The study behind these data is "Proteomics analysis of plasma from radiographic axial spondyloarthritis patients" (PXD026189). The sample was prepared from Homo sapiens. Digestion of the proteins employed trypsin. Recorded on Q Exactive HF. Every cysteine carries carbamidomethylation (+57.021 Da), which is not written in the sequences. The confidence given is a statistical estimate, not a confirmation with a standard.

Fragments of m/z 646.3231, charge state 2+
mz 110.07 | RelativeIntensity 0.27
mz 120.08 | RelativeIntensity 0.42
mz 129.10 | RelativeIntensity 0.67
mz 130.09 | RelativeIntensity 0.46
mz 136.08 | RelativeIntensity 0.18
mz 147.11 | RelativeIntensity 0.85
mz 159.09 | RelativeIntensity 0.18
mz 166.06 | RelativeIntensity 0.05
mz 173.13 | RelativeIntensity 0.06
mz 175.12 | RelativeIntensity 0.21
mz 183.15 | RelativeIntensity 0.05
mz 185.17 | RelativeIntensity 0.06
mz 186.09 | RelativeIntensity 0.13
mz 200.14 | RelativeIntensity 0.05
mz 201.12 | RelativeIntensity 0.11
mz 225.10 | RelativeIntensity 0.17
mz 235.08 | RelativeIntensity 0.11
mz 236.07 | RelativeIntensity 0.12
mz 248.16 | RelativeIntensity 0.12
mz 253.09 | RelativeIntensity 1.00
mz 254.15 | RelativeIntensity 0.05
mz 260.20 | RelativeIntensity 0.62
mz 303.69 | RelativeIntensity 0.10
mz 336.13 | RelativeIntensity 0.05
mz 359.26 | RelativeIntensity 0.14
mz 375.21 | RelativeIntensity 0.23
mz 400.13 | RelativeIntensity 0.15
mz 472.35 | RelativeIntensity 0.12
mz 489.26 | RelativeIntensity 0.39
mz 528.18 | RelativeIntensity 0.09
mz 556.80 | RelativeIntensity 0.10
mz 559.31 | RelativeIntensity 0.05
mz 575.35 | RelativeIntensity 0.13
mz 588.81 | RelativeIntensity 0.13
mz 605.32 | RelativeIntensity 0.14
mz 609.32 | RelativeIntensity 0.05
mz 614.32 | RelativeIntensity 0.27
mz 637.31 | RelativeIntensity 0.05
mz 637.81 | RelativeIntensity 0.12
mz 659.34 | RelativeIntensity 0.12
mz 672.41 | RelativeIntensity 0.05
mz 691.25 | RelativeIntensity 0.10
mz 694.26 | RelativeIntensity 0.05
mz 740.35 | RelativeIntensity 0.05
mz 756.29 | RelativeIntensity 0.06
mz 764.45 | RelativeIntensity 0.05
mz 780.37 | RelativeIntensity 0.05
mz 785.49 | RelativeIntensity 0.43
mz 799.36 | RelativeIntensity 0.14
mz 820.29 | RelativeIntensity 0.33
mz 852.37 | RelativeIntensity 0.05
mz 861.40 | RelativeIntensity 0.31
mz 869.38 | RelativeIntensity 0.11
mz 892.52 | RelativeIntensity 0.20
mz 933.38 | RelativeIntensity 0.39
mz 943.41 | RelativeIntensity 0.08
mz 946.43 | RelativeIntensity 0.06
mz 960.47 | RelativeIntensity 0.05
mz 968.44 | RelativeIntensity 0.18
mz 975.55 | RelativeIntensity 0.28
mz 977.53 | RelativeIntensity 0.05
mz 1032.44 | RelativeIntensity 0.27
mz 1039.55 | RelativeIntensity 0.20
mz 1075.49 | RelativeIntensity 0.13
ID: N(+0.98)HM(+15.99)QYEIVIK (0.99)
Elemental formula: C57H90N14O18S
Error: +3.0 ppm
Cleavages seen: 9 of 9
From protein: Inter-alpha-trypsin inhibitor heavy chain H1 (ITIH1, P19827)
Location: 171-180
Organism: Homo sapiens
Residues whose order the peaks leave open: none
Peak labels:
mz 110.07 | RelativeIntensity 0.27 | ann imm H
mz 120.08 | RelativeIntensity 0.42 | ann unassigned
mz 129.10 | RelativeIntensity 0.67 | ann y1-H2O
mz 130.09 | RelativeIntensity 0.46 | ann y1-NH3
mz 136.08 | RelativeIntensity 0.18 | ann imm Y
mz 147.11 | RelativeIntensity 0.85 | ann y1
mz 159.09 | RelativeIntensity 0.18 | ann unassigned
mz 166.06 | RelativeIntensity 0.05 | ann unassigned
mz 173.13 | RelativeIntensity 0.06 | ann unassigned
mz 175.12 | RelativeIntensity 0.21 | ann unassigned
mz 183.15 | RelativeIntensity 0.05 | ann unassigned
mz 185.17 | RelativeIntensity 0.06 | ann unassigned
mz 186.09 | RelativeIntensity 0.13 | ann unassigned
mz 200.14 | RelativeIntensity 0.05 | ann unassigned
mz 201.12 | RelativeIntensity 0.11 | ann unassigned
mz 225.10 | RelativeIntensity 0.17 | ann a2
mz 235.08 | RelativeIntensity 0.11 | ann b2-H2O
mz 236.07 | RelativeIntensity 0.12 | ann b2-NH3
mz 248.16 | RelativeIntensity 0.12 | ann unassigned
mz 253.09 | RelativeIntensity 1.00 | ann b2
mz 254.15 | RelativeIntensity 0.05 | ann unassigned
mz 260.20 | RelativeIntensity 0.62 | ann y2
mz 303.69 | RelativeIntensity 0.10 | ann unassigned
mz 336.13 | RelativeIntensity 0.05 | ann b3-CH4SO
mz 359.26 | RelativeIntensity 0.14 | ann y3
mz 375.21 | RelativeIntensity 0.23 | ann unassigned
mz 400.13 | RelativeIntensity 0.15 | ann b3
mz 472.35 | RelativeIntensity 0.12 | ann y4
mz 489.26 | RelativeIntensity 0.39 | ann unassigned
mz 528.18 | RelativeIntensity 0.09 | ann b4
mz 556.80 | RelativeIntensity 0.10 | ann y9-CH4SO²⁺
mz 559.31 | RelativeIntensity 0.05 | ann unassigned
mz 575.35 | RelativeIntensity 0.13 | ann unassigned
mz 588.81 | RelativeIntensity 0.13 | ann y9²⁺
mz 605.32 | RelativeIntensity 0.14 | ann unassigned
mz 609.32 | RelativeIntensity 0.05 | ann unassigned
mz 614.32 | RelativeIntensity 0.27 | ann precursor-CH4SO²⁺
mz 637.31 | RelativeIntensity 0.05 | ann precursor-H2O²⁺
mz 637.81 | RelativeIntensity 0.12 | ann precursor-NH3²⁺
mz 659.34 | RelativeIntensity 0.12 | ann unassigned
mz 672.41 | RelativeIntensity 0.05 | ann unassigned
mz 691.25 | RelativeIntensity 0.10 | ann b5
mz 694.26 | RelativeIntensity 0.05 | ann unassigned
mz 740.35 | RelativeIntensity 0.05 | ann unassigned
mz 756.29 | RelativeIntensity 0.06 | ann b6-CH4SO
mz 764.45 | RelativeIntensity 0.05 | ann y6
mz 780.37 | RelativeIntensity 0.05 | ann unassigned
mz 785.49 | RelativeIntensity 0.43 | ann unassigned
mz 799.36 | RelativeIntensity 0.14 | ann unassigned
mz 820.29 | RelativeIntensity 0.33 | ann b6
mz 852.37 | RelativeIntensity 0.05 | ann unassigned
mz 861.40 | RelativeIntensity 0.31 | ann unassigned
mz 869.38 | RelativeIntensity 0.11 | ann b7-CH4SO
mz 892.52 | RelativeIntensity 0.20 | ann y7
mz 933.38 | RelativeIntensity 0.39 | ann b7
mz 943.41 | RelativeIntensity 0.08 | ann unassigned
mz 946.43 | RelativeIntensity 0.06 | ann unassigned
mz 960.47 | RelativeIntensity 0.05 | ann unassigned
mz 968.44 | RelativeIntensity 0.18 | ann b8-CH4SO
mz 975.55 | RelativeIntensity 0.28 | ann y8-CH4SO
mz 977.53 | RelativeIntensity 0.05 | ann unassigned
mz 1032.44 | RelativeIntensity 0.27 | ann b8
mz 1039.55 | RelativeIntensity 0.20 | ann y8
mz 1075.49 | RelativeIntensity 0.13 | ann unassigned